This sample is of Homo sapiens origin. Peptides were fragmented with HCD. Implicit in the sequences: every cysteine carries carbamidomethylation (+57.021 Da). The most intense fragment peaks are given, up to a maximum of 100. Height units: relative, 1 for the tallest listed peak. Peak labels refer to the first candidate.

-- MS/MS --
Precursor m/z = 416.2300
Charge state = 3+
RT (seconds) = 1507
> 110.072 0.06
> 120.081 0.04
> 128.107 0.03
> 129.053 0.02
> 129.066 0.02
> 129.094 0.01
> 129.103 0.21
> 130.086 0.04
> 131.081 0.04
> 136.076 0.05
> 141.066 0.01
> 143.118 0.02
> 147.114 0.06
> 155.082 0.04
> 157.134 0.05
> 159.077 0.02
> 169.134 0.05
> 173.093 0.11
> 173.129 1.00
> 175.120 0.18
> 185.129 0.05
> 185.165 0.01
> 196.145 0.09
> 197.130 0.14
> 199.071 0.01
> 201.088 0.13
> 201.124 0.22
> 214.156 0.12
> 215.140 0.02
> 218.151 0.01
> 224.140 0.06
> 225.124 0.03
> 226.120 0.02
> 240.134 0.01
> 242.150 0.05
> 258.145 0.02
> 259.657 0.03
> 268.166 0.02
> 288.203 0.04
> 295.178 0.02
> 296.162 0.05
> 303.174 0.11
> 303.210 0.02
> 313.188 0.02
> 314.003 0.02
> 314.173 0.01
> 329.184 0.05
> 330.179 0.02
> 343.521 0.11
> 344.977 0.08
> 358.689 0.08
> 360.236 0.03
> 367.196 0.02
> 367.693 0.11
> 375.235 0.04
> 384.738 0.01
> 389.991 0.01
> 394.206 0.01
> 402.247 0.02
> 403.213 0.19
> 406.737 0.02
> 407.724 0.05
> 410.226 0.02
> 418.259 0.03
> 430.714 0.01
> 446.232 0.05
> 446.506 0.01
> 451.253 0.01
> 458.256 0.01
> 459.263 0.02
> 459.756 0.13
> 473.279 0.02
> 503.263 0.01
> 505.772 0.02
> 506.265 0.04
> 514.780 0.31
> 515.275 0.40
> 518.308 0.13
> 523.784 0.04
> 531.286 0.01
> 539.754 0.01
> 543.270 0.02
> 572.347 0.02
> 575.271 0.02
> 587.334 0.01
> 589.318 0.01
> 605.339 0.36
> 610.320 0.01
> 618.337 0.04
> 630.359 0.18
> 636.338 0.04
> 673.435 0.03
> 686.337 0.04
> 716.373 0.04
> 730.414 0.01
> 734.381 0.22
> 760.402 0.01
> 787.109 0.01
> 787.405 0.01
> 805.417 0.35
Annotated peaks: y1 +R at 175.120; y3 +GK at 360.236; y5 +TG at 518.308; y5^2+ at 259.657; y6 +S at 605.339; y6^2+ at 303.174; y7 +E at 734.381; y7^2+ at 367.693; y8 +A at 805.417; y8^2+ at 403.213; y9^2+ +L at 459.756; y10^2+ +Q at 523.784; b2 +SL at 201.124; b3 +Q at 329.184; y6-H2O at 587.334; y7-H2O at 716.373; y7-H2O^2+ at 358.689; y8-H2O at 787.405; y8-H2O^2+ at 394.206; y10-H2O^2+ at 514.780; y10-NH3^2+ at 515.275; a2 at 173.129; prec-H2O^3+ at 410.226; int. TG-CO at 131.081; int. TG-H2O at 141.066; int. LA-CO at 157.134; int. TG at 159.077; int. AE-CO at 173.093; int. LA at 185.129; int. AE at 201.088; int. LQ-CO at 214.156; int. LQ at 242.150; int. LAE-H2O at 296.162; int. QLA at 313.188; int. LAE at 314.173
Putative IDs:
  SLQLAESTGGKR 0.99
Modified residues: none
Calculated mass: 1245.6677 Da
Explained intensity: 67%
Bonds covered: 8 of 11
Source protein: rRNA methyltransferase 3, mitochondrial (MRM3, Q9HC36)
Residues: 366-377
Measured neutral mass: 1245.668 Da
Residues whose order the peaks leave open: S1-L2, T8-G9, G10-K11